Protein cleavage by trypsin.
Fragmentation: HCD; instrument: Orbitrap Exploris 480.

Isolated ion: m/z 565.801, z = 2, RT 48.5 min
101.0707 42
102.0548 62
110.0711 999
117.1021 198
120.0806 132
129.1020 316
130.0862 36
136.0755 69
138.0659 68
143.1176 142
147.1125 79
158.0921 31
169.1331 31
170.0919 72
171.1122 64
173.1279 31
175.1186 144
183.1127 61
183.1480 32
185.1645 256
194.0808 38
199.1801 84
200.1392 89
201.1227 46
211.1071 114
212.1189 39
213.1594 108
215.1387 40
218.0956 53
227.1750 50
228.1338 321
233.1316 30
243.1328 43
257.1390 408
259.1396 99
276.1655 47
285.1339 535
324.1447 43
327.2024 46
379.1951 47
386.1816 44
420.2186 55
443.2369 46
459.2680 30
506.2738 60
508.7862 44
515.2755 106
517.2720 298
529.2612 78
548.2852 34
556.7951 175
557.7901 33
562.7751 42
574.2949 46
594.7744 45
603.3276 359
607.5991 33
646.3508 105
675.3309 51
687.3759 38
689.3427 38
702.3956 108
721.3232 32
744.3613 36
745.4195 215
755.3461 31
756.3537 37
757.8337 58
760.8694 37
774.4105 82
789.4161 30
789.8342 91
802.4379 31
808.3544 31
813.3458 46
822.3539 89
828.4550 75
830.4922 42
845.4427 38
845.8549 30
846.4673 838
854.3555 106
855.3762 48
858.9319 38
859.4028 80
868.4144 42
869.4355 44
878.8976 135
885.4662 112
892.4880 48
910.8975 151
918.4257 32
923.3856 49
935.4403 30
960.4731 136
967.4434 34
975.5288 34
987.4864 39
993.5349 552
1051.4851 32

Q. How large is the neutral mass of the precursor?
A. 1129.587 Da, which is the difference m/z − 1.00728 multiplied by 2.

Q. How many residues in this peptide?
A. Residues: 9.

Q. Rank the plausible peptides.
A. {"HFTVQLERT": "99%"}

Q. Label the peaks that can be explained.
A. 101.0707 (imm Q), 102.0548 (y(1)-H2O), 110.0711 (imm H), 120.0806 (imm F), 173.1279 (TV-CO internal), 183.1127 (TV-H2O internal), 201.1227 (TV internal), 215.1387 (LE-CO internal), 243.1328 (LE internal), 257.1390 (a(2)), 259.1396 (y(2)-NH3), 276.1655 (y(2)), 285.1339 (b(2)), 386.1816 (b(3)), 506.2738 (b(8)^2+), 556.7951 (p-H2O^2+), 646.3508 (y(5)), 745.4195 (y(6)), 828.4550 (y(7)-H2O), 846.4673 (y(7)), 975.5288 (y(8)-H2O), 993.5349 (y(8))
Another precursor seems to contribute: VQVILEC(+57.02)TEHKDSGM(+15.99)PGTSR (4+, m/z 565.77): 175.1186 (y(1)), 228.1338 (b(2)), 327.2024 (b(3)), 420.2186 (y(4)), 517.2720 (y(5)), 923.3856 (y(9)), 1051.4851 (y(10))